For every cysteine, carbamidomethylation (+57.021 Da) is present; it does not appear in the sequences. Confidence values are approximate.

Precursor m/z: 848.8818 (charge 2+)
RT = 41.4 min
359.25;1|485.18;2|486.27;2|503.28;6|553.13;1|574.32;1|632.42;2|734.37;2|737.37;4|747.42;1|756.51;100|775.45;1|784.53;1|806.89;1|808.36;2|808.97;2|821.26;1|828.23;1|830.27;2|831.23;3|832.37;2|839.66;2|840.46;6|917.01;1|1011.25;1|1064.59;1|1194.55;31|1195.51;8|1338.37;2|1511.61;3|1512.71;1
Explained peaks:
359.25  y3
485.18  b5-H2O
486.27  b5-NH3
503.28  b5
574.32  y5
737.37  y6
756.51  y14++
1194.55  y11
1195.51  y11 isotope
1511.61  y14
1512.71  y14 isotope
Possible identities:
* GQPGYPSSADYSQPSR [90%]
PTMs: none | Molecular formula: C72H105N21O27 | Precursor error: +0.1 ppm | Share of listed intensity explained: 81% | Backbone bonds with an ion: 5 of 15 | Protein: Protein bassoon (Bsn, O88778) | Stretches of unproven order: G1-Q2, P3-Y5, P6-D10, S12-Q13, P14-R16

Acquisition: The study covers Mus musculus and Rattus norvegicus. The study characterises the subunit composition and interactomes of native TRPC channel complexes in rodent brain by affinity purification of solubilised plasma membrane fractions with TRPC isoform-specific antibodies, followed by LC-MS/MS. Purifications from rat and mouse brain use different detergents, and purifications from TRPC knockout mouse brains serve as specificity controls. Sample conditions: material: brain plasma membrane-enriched fraction; extract: solubilised in ComplexioLyte CL-91. The digest was prepared with trypsin. Fragment masses are of low resolution, good to about 0.5 m/z.